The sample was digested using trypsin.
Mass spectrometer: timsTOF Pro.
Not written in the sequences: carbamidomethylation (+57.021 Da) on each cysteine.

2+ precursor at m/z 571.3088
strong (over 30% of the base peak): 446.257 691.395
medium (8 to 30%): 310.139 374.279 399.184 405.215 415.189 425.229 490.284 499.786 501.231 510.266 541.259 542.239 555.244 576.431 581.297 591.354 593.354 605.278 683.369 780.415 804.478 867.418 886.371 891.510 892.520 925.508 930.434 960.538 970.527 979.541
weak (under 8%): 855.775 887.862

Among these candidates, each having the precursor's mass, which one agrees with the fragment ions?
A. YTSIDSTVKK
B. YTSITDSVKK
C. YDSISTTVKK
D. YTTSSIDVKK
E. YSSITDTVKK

It's E: YSSITDTVKK. b and y ions matched in the spectrum: 2 for A, 2 for B, 2 for C, 2 for D and 6 for E.

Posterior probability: 0.99
Ion assignments:
691.395: y6
446.257: y8++
804.478: y7
374.279: y3
310.139: a3
960.538: y9-H2O
867.418: b8
891.510: y8